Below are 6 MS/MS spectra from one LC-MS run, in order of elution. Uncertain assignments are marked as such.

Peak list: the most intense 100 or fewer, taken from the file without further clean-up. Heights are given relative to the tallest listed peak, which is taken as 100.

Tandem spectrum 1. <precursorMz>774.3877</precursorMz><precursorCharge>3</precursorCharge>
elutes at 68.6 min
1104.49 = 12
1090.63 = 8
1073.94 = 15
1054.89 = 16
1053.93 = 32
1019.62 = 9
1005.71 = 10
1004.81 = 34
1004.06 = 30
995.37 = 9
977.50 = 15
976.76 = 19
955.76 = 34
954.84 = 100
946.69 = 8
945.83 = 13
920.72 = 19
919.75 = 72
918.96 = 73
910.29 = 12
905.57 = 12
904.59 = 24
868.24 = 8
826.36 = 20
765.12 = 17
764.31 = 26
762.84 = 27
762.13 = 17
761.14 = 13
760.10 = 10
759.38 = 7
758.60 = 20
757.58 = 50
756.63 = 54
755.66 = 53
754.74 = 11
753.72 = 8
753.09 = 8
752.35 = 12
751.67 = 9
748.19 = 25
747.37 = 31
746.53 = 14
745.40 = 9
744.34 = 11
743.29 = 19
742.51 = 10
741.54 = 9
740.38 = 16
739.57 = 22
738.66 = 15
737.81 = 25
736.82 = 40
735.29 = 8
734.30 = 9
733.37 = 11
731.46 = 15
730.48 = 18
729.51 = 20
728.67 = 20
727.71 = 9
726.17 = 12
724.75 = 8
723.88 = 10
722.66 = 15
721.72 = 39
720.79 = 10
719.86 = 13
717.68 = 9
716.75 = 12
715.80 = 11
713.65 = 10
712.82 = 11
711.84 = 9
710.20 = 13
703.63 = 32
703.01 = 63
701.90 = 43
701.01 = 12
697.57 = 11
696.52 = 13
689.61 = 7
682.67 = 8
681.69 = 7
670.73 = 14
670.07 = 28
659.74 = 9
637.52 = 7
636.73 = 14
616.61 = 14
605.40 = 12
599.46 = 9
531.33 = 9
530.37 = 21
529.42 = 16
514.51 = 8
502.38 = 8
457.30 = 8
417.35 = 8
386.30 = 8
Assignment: ITVVAGEHN[+0.9840]IEETEHTEQKR
Confidence: 65%
Alternatives: ITVVAGEHNIEETEHTEQ[+0.9840]KR, probability 15%; ITVVAGEHNIEETEHTEQKR via the M+1 peak, probability 10%
Species: Homo sapiens
Identified fragments, taking the likeliest candidate:
- 703.01: y18(3+)
- 736.82: y19(3+)
- 826.36: y13(2+)
- 954.84: y16(2+)
- 1004.81: y17(2+)
- 1053.93: y18(2+)
- 1104.49: y19(2+)

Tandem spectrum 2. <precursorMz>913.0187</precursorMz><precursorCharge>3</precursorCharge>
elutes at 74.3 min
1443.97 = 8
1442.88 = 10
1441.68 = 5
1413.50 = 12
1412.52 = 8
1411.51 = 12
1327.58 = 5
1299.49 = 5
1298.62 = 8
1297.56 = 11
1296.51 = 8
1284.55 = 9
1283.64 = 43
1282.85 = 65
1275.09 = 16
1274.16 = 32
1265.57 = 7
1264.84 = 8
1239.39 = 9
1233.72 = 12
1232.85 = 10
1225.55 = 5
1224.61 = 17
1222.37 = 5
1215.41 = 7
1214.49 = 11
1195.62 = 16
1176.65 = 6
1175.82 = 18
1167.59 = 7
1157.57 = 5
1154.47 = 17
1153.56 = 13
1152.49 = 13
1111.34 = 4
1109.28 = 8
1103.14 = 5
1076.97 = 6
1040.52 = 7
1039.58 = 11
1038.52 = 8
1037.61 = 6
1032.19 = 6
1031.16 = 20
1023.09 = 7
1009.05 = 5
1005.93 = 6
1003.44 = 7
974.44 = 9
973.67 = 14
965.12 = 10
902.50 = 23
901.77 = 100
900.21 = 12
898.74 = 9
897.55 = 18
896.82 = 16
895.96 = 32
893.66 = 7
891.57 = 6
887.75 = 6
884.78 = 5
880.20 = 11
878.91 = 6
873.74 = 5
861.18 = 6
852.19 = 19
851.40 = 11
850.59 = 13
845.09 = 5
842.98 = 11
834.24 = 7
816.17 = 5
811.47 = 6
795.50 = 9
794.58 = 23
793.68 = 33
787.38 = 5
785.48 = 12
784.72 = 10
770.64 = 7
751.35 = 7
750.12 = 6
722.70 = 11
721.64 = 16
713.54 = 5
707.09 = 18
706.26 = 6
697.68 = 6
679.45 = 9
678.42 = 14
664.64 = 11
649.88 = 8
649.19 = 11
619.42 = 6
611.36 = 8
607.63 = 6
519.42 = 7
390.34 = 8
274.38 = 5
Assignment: HLVC[+71.0371]NGDQDC[+57.0215]LDGSDEDDC[+57.0215]EDVR
Confidence: 65%
Alternatives: none of these, probability 35%
Identified fragments:
- 274.38: y2
- 519.42: y8(2+)
- 649.19: y11(2+)
- 678.42: y5
- 706.26: y12(2+)
- 721.64: b12(2+)
- 750.12: b13(2+)
- 793.68: b14(2+)
- 842.98: y14(2+)
- 1037.61: y8
- 1152.49: y9
- 1195.62: b10-H2O
- 1232.85: b21(2+)
- 1239.39: y10
- 1296.51: y11
- 1411.51: y12
- 1412.52: y12 iso1
- 1441.68: b12

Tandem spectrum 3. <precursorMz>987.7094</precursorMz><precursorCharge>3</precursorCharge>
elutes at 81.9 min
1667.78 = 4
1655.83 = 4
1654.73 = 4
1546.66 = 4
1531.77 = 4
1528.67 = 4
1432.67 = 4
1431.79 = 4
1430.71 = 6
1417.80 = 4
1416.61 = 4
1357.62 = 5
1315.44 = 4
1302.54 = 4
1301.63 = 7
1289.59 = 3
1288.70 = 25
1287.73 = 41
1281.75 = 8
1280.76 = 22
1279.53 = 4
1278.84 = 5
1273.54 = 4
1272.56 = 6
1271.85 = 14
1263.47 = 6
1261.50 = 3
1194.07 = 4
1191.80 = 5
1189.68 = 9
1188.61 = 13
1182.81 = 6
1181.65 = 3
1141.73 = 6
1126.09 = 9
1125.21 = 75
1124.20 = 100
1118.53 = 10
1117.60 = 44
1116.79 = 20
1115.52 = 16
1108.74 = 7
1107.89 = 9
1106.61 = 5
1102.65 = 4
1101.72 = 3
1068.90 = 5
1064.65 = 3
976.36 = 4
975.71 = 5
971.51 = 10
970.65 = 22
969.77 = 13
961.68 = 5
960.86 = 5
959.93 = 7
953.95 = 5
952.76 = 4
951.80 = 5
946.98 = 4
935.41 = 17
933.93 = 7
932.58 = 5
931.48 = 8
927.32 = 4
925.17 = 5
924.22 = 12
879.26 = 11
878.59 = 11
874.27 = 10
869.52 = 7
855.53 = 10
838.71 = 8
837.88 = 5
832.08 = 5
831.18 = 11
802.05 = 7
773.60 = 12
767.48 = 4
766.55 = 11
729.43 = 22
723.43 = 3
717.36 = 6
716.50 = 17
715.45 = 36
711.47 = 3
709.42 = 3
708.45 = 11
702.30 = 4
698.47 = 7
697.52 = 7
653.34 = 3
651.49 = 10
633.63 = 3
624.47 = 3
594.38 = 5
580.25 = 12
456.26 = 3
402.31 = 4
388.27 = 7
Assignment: QC[+57.0215]VPTE[+14.0157]PC[+57.0215]EDAEDDC[+57.0215]GNDFQC[+57.0215]STGR
Confidence: 40%
Alternatives: QC[+57.0215]VPTEPC[+57.0215]E[+14.0157]DAEDDC[+57.0215]GNDFQC[+57.0215]STGR, probability 25%; QC[+57.0215]VPTEPC[+57.0215]EDAE[+14.0157]DDC[+57.0215]GNDFQC[+57.0215]STGR, probability 10%; QC[+57.0215]VPTEPC[+57.0215]ED[+14.0157]AEDDC[+57.0215]GNDFQC[+57.0215]STGR, probability 5%; none of these, probability 20%
Identified fragments, taking the likeliest candidate:
- 388.27: b3
- 402.31: y4-H2O
- 580.25: y5
- 651.49: y11(2+) or b11(2+)
- 708.45: y6
- 709.42: y6 iso1
- 711.47: b6-H2O
- 715.45: b12(2+)
- 729.43: b6
- 766.55: y13(2+)
- 773.60: b13(2+)
- 831.18: y14(2+) or b14(2+)
- 855.53: y7
- 924.22: y16(2+)
- 970.65: y8
- 971.51: y8 iso1
- 1107.89: y19-H2O(2+)
- 1115.52: b9
- 1116.79: y19(2+)
- 1141.73: y10
- 1188.61: y20(2+)
- 1271.85: b21(2+)
- 1287.73: y22(2+)
- 1416.61: y12
- 1417.80: y12 iso1
- 1430.71: b12
- 1431.79: b12 iso1
- 1531.77: y13

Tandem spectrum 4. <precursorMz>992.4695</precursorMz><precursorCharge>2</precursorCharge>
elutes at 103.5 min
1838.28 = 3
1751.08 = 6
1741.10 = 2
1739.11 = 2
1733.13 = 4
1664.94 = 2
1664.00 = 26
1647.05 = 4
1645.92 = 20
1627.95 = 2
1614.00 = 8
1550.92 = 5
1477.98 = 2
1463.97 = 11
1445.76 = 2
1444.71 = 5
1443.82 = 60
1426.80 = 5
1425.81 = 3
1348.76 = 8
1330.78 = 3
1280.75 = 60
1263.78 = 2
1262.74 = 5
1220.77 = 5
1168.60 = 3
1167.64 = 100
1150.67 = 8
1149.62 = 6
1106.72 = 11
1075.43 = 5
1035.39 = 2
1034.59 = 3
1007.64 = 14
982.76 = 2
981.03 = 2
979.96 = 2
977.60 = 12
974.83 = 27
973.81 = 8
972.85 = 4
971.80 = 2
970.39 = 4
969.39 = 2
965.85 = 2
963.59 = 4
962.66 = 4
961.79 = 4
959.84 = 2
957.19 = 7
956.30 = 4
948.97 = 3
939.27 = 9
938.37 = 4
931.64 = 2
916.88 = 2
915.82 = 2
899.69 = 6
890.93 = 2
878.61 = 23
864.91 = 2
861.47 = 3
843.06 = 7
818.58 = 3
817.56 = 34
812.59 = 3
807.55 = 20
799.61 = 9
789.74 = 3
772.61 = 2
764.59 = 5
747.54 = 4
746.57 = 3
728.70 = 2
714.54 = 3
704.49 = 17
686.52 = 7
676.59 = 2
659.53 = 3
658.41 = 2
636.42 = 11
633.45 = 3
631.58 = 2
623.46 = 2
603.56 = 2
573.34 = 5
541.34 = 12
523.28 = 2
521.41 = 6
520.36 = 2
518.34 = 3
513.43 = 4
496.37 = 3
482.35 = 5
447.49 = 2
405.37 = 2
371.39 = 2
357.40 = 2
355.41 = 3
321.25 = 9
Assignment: ADLAK[+42.0106]YIC[+57.0215]ENQDSISSK
Confidence: 90%
Alternatives: none
Bond coverage: 15 of 16 | Species: Homo sapiens
Identified fragments:
- 321.25: y3
- 371.39: b4
- 513.43: a5
- 521.41: y5
- 541.34: b5
- 636.42: y6
- 686.52: b6-H2O
- 704.49: b6
- 746.57: y7-H2O
- 747.54: y7-NH3
- 764.59: y7
- 789.74: a7
- 799.61: b7-H2O
- 807.55: y13(2+)
- 817.56: b7
- 818.58: b7 iso1
- 843.06: y14(2+)
- 861.47: y8-NH3
- 878.61: y8
- 899.69: y15(2+)
- 957.19: y16(2+)
- 977.60: b8
- 1007.64: y9
- 1106.72: b9
- 1149.62: y10-H2O
- 1150.67: y10-NH3
- 1167.64: y10
- 1168.60: y10 iso1
- 1220.77: b10
- 1262.74: y11-H2O
- 1280.75: y11
- 1330.78: b11-H2O
- 1348.76: b11
- 1425.81: y12-H2O
- 1426.80: y12-NH3
- 1443.82: y12
- 1444.71: y12 iso1
- 1463.97: b12
- 1550.92: b13
- 1614.00: y13
- 1645.92: b14-H2O
- 1647.05: b14-H2O iso1
- 1664.00: b14
- 1664.94: b14 iso1
- 1751.08: b15

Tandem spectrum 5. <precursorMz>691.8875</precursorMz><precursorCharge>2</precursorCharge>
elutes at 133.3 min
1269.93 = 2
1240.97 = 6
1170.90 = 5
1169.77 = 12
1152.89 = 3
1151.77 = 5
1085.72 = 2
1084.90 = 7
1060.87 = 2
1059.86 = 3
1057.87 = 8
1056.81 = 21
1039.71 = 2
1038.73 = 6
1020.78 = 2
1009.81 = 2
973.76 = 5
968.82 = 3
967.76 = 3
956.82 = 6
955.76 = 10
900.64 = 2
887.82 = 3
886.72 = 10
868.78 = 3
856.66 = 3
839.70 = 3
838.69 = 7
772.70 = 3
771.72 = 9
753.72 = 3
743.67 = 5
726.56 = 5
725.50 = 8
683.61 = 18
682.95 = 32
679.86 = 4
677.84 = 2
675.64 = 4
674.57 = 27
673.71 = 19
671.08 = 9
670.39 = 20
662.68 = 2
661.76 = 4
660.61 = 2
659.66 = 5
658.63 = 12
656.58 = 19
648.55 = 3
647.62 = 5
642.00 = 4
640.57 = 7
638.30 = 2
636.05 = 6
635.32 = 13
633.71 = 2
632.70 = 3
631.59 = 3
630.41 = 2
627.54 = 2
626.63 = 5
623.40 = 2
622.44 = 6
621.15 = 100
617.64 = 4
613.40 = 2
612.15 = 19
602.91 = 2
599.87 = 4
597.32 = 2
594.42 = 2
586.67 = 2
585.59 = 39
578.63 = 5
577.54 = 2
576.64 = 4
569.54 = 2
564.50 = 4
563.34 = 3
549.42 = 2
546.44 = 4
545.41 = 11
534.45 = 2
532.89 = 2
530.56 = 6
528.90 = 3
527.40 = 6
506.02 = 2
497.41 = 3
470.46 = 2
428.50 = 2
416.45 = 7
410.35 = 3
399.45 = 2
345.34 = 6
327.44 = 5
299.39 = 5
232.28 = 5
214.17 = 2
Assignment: AAAITSDILE[-18.0106]ALGR
Confidence: 65%
Alternatives: AAAIT[-18.0106]SDILEALGR, probability 10%; AAAITS[-18.0106]DILEALGR, probability 10%; none of these, probability 15%
Species: Homo sapiens
Identified fragments, taking the likeliest candidate:
- 232.28: y2
- 299.39: a4
- 345.34: y3
- 410.35: b5-H2O
- 416.45: y4
- 428.50: b5
- 497.41: b6-H2O
- 527.40: y5
- 585.59: y11(2+)
- 612.15: y12-H2O(2+)
- 621.15: y12(2+)
- 630.41: b7
- 640.57: y6
- 656.58: y13(2+)
- 682.95: p-H2O(2+)
- 725.50: b8-H2O
- 743.67: b8
- 753.72: y7
- 838.69: b9-H2O
- 839.70: b9-H2O iso1
- 856.66: b9
- 955.76: y9
- 956.82: y9 iso1
- 967.76: b10
- 1020.78: b11-H2O
- 1056.81: y10
- 1057.87: y10 iso1
- 1169.77: y11
- 1170.90: y11 iso1

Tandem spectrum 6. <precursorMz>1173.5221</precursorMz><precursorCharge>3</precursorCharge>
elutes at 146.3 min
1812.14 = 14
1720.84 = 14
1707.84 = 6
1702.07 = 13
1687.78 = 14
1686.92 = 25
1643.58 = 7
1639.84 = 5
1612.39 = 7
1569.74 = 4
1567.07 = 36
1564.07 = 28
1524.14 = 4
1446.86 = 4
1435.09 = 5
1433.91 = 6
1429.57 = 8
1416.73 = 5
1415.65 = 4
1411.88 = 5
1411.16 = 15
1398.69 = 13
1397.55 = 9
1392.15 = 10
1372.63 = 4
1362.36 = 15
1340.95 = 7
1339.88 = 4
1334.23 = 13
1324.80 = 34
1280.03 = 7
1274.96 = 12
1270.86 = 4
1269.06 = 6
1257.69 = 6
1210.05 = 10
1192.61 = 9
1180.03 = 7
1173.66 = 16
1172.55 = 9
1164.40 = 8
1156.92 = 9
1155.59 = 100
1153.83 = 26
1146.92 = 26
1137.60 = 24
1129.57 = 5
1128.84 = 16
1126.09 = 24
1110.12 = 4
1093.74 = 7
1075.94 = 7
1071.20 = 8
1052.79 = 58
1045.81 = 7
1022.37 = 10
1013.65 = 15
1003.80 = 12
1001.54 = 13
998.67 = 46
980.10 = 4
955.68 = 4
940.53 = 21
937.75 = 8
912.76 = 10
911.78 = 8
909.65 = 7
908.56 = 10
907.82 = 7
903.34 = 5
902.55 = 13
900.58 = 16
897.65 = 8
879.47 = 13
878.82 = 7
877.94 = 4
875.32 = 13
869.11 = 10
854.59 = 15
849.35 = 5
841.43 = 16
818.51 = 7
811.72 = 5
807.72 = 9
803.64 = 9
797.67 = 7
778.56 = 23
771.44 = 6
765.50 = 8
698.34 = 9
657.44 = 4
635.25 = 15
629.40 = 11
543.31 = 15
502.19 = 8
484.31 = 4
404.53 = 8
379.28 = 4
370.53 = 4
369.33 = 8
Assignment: SHC[+57.0215]IAEVENDEMPADLPSLAADFVESK[+42.0106]DVC[+57.0215]K
Confidence: 85%
Alternatives: none of these, probability 15%
Bond coverage: 12 of 30 | Species: Homo sapiens
Identified fragments:
- 635.25: y10(2+)
- 698.34: b6
- 778.56: y6
- 797.67: b7
- 854.59: y15(2+)
- 897.65: b16-H2O(2+)
- 907.82: y7
- 908.56: b8-H2O or y24(3+)
- 998.67: b18(2+)
- 1052.79: y19(2+)
- 1126.09: b21(2+)
- 1137.60: b10-H2O
- 1153.83: y9
- 1155.59: b10
- 1339.88: y11
- 1398.69: b12-NH3
- 1415.65: b12
- 1416.73: b12 iso1
- 1524.14: y13
- 1686.92: b30(2+)
- 1812.14: b16

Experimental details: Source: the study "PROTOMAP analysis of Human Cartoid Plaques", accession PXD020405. Taxon: Homo sapiens. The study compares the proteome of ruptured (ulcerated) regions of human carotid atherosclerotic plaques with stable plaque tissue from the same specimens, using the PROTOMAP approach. Sample conditions: material: carotid atherosclerotic plaque tissue; clinical group: carotid atherosclerosis; method: SDS-PAGE in-gel tryptic digest, label-free LC-MS/MS; fraction: gel band 160701145910. The digestion used trypsin. The fragmentation method was CID. Fragment tolerance: 0.5 m/z.